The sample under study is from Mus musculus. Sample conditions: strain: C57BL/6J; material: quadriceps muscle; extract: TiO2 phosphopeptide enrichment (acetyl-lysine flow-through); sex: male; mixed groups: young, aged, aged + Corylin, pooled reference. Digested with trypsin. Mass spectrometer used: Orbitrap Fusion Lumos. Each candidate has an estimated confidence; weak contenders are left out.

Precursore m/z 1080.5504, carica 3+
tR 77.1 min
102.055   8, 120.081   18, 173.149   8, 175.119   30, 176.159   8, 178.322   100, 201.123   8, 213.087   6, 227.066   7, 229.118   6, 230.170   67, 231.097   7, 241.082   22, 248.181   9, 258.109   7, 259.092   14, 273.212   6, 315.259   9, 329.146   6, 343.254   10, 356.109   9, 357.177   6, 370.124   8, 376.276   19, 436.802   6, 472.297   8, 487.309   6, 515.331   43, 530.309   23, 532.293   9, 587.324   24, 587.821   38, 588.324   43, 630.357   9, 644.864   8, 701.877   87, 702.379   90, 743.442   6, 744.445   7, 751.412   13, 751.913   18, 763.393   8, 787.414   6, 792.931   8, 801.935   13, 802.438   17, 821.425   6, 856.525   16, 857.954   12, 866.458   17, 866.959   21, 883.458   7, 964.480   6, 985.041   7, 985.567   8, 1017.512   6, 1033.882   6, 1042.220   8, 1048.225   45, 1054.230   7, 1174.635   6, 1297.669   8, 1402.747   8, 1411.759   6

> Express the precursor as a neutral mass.
The value is 3238.629 Da, the product of (m/z − 1.00728) and 3.

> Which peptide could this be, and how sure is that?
{"(tmt)-LEDK(tmt)DDLDVTELS(ph)NEELLDQLVR": "99%"}

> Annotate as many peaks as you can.
m/z 102.055: imm(E)
m/z 175.119: y1
m/z 230.170: whole tag
m/z 315.259: a1
m/z 343.254: b1
m/z 357.177: internal LDQ
m/z 472.297: b2
m/z 515.331: y4
m/z 530.309: b5²⁺
m/z 587.324: b3
m/z 587.821: b6²⁺
m/z 588.324: internal DK(tmt)D
m/z 630.357: y5
m/z 701.877: b8²⁺
m/z 702.379: b8²⁺ iso1
m/z 743.442: y6
m/z 751.412: b9²⁺
m/z 751.913: b9²⁺ iso1
m/z 792.931: b10-H2O²⁺
m/z 801.935: b10²⁺
m/z 802.438: b10²⁺ iso1
m/z 856.525: y7
m/z 866.458: b11²⁺
m/z 866.959: b11²⁺ iso1
m/z 985.567: y8
m/z 1174.635: b6
m/z 1297.669: y11-H3PO4
m/z 1402.747: b8

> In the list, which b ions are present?
b1, b2, b3, b5, b6, b8, b9, b10 and b11.

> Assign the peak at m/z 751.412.
The signal at m/z 751.412 is annotated b9²⁺: the first 9 residues (LEDKDDLDV), charge 2+.

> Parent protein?
Lamina-associated polypeptide 2, isoforms alpha/zeta (Tmpo, Q61033), residues 103 to 125.

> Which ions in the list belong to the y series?
y1, y4, y5, y6, y7 and y8.